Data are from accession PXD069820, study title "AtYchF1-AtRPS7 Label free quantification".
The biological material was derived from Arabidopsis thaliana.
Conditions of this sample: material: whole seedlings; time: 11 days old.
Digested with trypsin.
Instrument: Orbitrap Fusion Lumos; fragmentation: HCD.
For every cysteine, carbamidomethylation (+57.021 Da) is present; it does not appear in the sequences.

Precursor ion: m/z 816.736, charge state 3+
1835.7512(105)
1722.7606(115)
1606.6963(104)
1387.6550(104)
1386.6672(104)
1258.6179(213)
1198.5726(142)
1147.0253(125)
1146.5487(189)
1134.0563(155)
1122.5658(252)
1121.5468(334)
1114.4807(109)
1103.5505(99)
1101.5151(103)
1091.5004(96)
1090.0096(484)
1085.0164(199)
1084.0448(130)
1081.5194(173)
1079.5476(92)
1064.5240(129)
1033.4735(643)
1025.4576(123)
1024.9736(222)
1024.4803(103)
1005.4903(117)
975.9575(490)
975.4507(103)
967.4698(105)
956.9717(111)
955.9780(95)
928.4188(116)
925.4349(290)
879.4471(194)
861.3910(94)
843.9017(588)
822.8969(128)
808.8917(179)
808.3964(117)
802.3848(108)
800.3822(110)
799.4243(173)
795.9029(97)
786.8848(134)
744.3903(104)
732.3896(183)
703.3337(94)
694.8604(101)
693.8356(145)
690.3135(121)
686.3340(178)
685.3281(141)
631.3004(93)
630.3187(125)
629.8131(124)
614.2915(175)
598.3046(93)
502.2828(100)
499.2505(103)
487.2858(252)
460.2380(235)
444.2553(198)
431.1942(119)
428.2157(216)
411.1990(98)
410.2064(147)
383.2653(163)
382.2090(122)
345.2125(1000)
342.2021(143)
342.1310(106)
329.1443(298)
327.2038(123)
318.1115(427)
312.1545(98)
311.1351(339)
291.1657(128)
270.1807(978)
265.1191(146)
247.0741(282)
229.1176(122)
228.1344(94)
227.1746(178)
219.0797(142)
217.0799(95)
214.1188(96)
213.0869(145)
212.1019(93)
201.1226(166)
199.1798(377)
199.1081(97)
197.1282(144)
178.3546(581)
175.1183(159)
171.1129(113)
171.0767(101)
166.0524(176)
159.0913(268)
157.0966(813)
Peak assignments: 345.2125 -> y3 +PTK; 460.2380 -> y4 +D; 732.3896 -> y7 +SGK; 879.4471 -> y8 +F; 1064.5240 -> y11 +GGA; 1121.5468 -> y12 +G; 1258.6179 -> y13 +H; 629.8131 -> y13^2+; 1386.6672 -> y15 +GA; 693.8356 -> y15^2+; 786.8848 -> y16^2+ +W; 843.9017 -> y18^2+ +GG; 925.4349 -> y19^2+ +Y; 975.9575 -> y20^2+ +T; 1033.4735 -> y21^2+ +D; 1090.0096 -> y22^2+ +I; 1146.5487 -> y23^2+ +I; 157.0966 -> b1 +[Carbamyl]-I; 270.1807 -> b2 +I; 383.2653 -> b3 +I; 327.2038 -> y3-H2O; 1103.5505 -> y12-H2O; 685.3281 -> y15-NH3^2+; 1024.4803 -> y21-H2O^2+; 1024.9736 -> y21-NH3^2+; 744.3903 -> b6-H2O; 1101.5151 -> b10-H2O; 171.1129 -> internal-PT-CO; 199.1081 -> internal-PT; 199.1798 -> internal-II-CO; 201.1226 -> internal-ID-CO; 213.0869 -> internal-DP; 217.0799 -> internal-DT; 227.1746 -> internal-II; 229.1176 -> internal-ID; 265.1191 -> internal-TY; 342.2021 -> internal-IID; 159.0913 -> immonium W; 630.3187 -> y13^2+ isotope
Peptide: [Carbamyl]-IIIDTYGGWGAHGGGAFSGKDPTK
Chance of being right: 75%
Other candidates: anything else - 25%
Precursor neutral mass: 2447.186 Da